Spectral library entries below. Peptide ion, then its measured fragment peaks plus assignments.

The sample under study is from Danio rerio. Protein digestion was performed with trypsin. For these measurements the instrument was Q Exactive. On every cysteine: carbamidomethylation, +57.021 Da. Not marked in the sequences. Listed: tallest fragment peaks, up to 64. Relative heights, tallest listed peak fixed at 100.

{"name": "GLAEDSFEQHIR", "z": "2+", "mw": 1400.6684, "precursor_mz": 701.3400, "peak_mz": [97.226,101.071,102.055,110.071,120.081,129.102,130.086,131.118,136.062,136.076,143.118,147.112,152.056,169.133,171.113,173.092,173.128,175.119,196.064,197.128,199.180,200.139,201.087,201.124,217.522,225.123,228.134,233.132,235.119,242.149,243.108,288.202,312.048,330.058,339.166,343.234,356.192,375.233,425.260,504.275,516.247,552.281,553.319,582.805,600.808,605.329,616.287,669.353,682.365,734.364,805.404,829.432,915.452,916.453,919.440,933.465,1031.488,1046.549,1047.540,1103.555,1143.566,1160.582,1162.576,1231.573], "i": [9.7,16.0,12.6,25.2,23.1,38.8,13.2,34.0,24.3,18.3,64.4,32.9,18.4,15.7,48.4,11.0,18.4,56.8,25.8,17.4,12.8,19.8,21.3,10.9,14.7,24.5,12.5,26.5,14.7,97.7,16.1,19.3,13.0,27.9,18.5,14.0,54.2,12.0,11.1,10.4,9.0,14.7,15.9,9.1,37.0,24.0,11.8,14.4,24.4,25.0,70.8,19.5,13.6,54.0,10.3,61.3,41.3,34.1,13.8,10.6,11.4,100.0,12.8,19.2], "label": ["","immonium Q","immonium E","immonium H","immonium F","","","","","","a2","","","","b2","","","y1","","","","","","","","","","","","b3","","y2","","","","","","","y3","","y8++","","y4","","","","y10++","","y5","","","y6","","y7","","","y8","","","","","","","y10"]}
P(correct): 99%

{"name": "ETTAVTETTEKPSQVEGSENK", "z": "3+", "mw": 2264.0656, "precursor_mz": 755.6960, "peak_mz": [158.081,173.092,185.092,195.076,201.123,203.102,213.087,226.118,231.097,240.134,244.128,256.128,258.144,261.155,268.129,272.160,278.113,296.123,313.150,314.134,321.154,332.144,339.165,357.176,367.160,385.171,397.169,403.182,415.181,439.218,440.221,456.245,477.230,484.241,526.212,534.251,544.222,562.234,567.277,585.286,601.805,663.292,716.850,737.333,758.365,762.360,767.372,814.363,822.887,831.893,873.409,882.417,922.945,931.951,967.471,977.455,1017.996,1056.494,1057.485,1074.504,1202.599,1331.643,1432.689,1534.750], "i": [5.2,9.5,21.5,11.9,5.5,16.9,17.5,4.6,22.0,14.1,4.6,4.3,5.5,18.2,9.2,4.5,15.8,24.8,4.7,42.9,4.4,13.2,7.8,12.2,30.2,51.6,4.3,10.3,7.8,4.6,5.4,5.5,5.2,9.1,5.4,21.6,7.7,5.1,5.2,7.1,8.0,18.3,7.4,7.1,6.0,10.5,21.5,4.5,5.8,13.2,9.6,60.9,4.8,22.5,11.3,7.6,11.2,6.2,9.3,100.0,17.3,8.3,7.0,4.2], "label": ["","internal TA","internal PS","","internal VT","a2","b2-H2O","","b2","internal EK-H2O","y2-NH3","","internal EK","y2","","internal TAV","","","internal PSQ","b3-H2O","","b3","internal QVE-H2O","internal QVE","","b4-H2O","","b4","","","","internal TEKP","y4","b5-H2O","","y5","","","","b6-H2O","y11++","y6","y13++","","y14-H2O++","y7","y14++","","y15-H2O++","y15++","","y16++","y17-H2O++","y17++","y18++","y9","y19++","y10-H2O","y10-NH3","y10","y11","y12","y13",""]}
P(correct): 99%

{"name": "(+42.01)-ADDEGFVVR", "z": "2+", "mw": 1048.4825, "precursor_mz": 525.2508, "peak_mz": [74.061,84.045,84.081,86.060,86.097,88.040,101.071,102.055,102.092,110.072,114.055,120.081,129.102,130.086,136.076,140.071,143.118,147.113,158.081,173.128,175.119,185.056,185.092,187.072,187.107,187.144,195.076,201.123,203.066,203.102,213.033,213.087,215.139,221.128,228.170,229.082,231.061,231.095,245.076,246.181,257.161,263.103,274.187,283.143,304.164,311.139,314.148,342.143,344.108,360.104,361.208,373.255,426.165,508.276,520.322,530.176,573.234,577.345,671.339,688.375,706.387,818.404,821.412,936.440], "i": [6.8,10.8,11.6,9.9,52.5,12.4,3.6,13.2,11.8,8.5,22.3,100.0,22.3,11.1,61.2,17.1,4.3,29.2,5.5,3.7,23.1,6.9,16.2,3.5,4.6,7.5,4.9,7.2,9.4,8.1,16.0,9.5,4.1,6.6,3.8,10.0,15.9,3.5,6.6,39.3,4.0,5.6,10.0,19.6,3.5,10.6,5.0,4.5,6.7,3.8,12.1,12.7,15.2,24.7,8.4,3.9,4.3,42.6,20.6,5.4,16.2,6.7,9.4,5.4], "label": ["","immonium E-H2O","","a1","","immonium D","","immonium E","","","b1","immonium F","","","","","","","","","y1","","","","","","","","","","","","","","","b2","","","","","y2-NH3","","y2","","internal GFV","","","","b3","internal DDE","","y3","","","y4","b5","","y5","","y6-H2O","y6","","y7","y8"]}
P(correct): 99%